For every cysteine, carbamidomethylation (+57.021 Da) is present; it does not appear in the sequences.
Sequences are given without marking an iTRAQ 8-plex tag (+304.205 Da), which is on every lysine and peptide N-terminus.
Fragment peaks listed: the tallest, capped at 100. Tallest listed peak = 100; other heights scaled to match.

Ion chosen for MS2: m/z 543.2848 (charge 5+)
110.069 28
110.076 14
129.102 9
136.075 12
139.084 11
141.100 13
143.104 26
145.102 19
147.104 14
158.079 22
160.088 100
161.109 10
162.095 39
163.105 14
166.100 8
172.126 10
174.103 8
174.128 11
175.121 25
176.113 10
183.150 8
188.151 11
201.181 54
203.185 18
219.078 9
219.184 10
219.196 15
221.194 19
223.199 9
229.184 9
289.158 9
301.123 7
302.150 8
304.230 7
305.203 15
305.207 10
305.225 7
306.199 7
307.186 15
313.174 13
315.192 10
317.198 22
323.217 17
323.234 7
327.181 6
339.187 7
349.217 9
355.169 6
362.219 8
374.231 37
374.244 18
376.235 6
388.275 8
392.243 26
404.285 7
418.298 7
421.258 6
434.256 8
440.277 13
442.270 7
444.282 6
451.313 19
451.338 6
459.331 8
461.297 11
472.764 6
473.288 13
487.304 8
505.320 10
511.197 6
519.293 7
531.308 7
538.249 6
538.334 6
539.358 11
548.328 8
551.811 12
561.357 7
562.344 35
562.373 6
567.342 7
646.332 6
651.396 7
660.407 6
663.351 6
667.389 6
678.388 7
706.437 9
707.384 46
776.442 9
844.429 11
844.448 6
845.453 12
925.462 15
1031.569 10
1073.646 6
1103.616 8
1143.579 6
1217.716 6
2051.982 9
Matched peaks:
y1 +R 175.12
y4 +VQA 473.29
y6 +YA 707.38
y7 +H 844.45
y10 +NNA 1143.58
y14+++ 646.33
y15 +D 2051.98
b1 +S 392.24
b2 +L 505.32
b3 +G 562.34
b5 +VD 776.44
H immonium 110.07
Y immonium 136.08
Peptide: SLGVDMDDKNNAHYAVQAR (prob. 0.99)
Modifications: only the fixed ones; Calculated monoisotopic mass: 2711.3911 Da; Mass error: -1.3 ppm; Intensity explained: 18%; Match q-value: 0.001; Protein match: GTP-binding protein 4 (Gtpbp4, Q99ME9); Protein positions: 526-544; Organism: Mus musculus

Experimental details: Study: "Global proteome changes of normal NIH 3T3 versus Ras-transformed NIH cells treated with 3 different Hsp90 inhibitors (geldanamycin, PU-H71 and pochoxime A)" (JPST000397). Taxon: Mus musculus. The sample: material: cultured fibroblast cells; time: 24 h treatment; medium: DMEM with 10% fetal bovine serum; mixed in run: normal NIH-3T3 and Ras-transformed NIH-3T3 cells treated with vehicle (DMSO), geldanamycin, PU-H71 or pochoxime A. Digest: trypsin. Acquisition instrument: TripleTOF 5600.